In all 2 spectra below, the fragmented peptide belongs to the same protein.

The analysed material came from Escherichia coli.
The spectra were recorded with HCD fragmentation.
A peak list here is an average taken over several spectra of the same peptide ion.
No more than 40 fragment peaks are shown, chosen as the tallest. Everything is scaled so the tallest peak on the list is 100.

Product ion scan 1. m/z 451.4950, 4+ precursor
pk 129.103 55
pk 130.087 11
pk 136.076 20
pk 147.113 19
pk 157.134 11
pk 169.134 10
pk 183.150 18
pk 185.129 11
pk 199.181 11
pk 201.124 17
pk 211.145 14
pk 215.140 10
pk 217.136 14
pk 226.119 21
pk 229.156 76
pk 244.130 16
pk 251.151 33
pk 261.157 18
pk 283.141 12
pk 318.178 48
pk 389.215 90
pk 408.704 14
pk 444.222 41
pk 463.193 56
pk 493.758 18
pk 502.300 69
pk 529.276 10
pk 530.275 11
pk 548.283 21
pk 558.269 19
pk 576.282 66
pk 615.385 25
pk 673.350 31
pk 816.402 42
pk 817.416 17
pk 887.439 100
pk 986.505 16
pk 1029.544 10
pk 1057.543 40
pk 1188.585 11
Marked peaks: 887.439 [b8]; 389.215 [y4]; 502.300 [y5]; 129.103 [y1-H2O]; 318.178 [y3]; 816.402 [b7]; 444.222 [b8++]; 1057.543 [b10]; 615.385 [y6]; 136.076 [imm(Y)]; 147.113 [y1]; 493.758 [b9++]; 261.157 [y2]; 817.416 [b7 isotope]; 986.505 [b9]; 244.130 [y2-NH3]; 408.704 [b7++]; 1188.585 [b11]; 157.134 [int LA-CO]; 130.087 [y1-NH3]; 185.129 [int LA]; 529.276 [b10++]; 1029.544 [a10]
Interpretation: NYRPVADAVAMLLAGNK (confidence 99%)

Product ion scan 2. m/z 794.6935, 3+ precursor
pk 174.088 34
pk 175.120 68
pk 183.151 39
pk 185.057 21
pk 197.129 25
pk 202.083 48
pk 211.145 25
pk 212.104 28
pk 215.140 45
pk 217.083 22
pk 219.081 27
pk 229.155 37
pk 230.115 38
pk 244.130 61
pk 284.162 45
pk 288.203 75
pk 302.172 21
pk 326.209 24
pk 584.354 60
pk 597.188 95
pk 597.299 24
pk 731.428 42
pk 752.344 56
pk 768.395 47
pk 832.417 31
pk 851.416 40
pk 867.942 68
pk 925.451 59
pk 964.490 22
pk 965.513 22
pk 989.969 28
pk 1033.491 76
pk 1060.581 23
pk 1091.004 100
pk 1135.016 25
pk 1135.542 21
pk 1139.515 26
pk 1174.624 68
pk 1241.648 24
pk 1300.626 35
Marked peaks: 1091.004 [y19++]; 1033.491 [y18++]; 867.942 [y15++]; 175.120 [y1]; 925.451 [y16++]; 752.344 [y6]; 202.083 [b2]; 768.395 [y13++]; 851.416 [y7]; 174.088 [a2]; 832.417 [y14++]; 989.969 [y17++]; 219.081 [int SM]; 217.083 [int SE]; 964.490 [y8]; 185.057 [b2-NH3]
Interpretation: NSDSEDAQSARQELVSMLMDR (confidence 99%)

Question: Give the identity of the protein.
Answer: RNA polymerase-associated protein RapA (rapA, P60240).

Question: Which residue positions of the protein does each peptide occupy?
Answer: NYRPVADAVAMLLAGNK (348-364), NSDSEDAQSARQELVSMLMDR (390-410).

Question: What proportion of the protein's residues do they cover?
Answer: 38 of 968 residues; coverage 4%.